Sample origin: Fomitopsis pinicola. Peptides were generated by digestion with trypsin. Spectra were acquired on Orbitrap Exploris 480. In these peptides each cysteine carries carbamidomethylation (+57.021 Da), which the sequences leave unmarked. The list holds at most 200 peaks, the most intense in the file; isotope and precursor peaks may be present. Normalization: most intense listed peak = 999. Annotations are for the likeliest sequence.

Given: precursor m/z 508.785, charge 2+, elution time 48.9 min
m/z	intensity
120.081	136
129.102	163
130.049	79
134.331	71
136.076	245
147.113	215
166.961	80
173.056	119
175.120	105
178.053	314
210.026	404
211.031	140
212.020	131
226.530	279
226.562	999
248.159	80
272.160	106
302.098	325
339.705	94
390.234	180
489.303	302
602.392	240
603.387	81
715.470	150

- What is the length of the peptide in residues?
  Its length is 10 residues.

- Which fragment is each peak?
  147.11: y1 +K, 390.23: y4 +GSV, 489.30: y5 +V, 602.39: y6 +L, 715.47: y7 +L, 173.06: b2 +DG, 302.10: b3 +E, 129.10: y1-H2O

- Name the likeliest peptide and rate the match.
  1. DGELLVGSVK (confidence 0.99)

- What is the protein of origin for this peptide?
  Ketoacyl-synt-domain-containing protein (DAEQUDRAFT_764066, A0A165RTB1, Daedalea quercina), residues 332 to 341; the same sequence is also encoded elsewhere (other genes: 1).

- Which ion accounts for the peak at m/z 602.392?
  Ion: y6. m/z: 602.392. Corresponds to the last 6 residues (LVGSVK), charge 1+.

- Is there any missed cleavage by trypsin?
  The peptide contains none.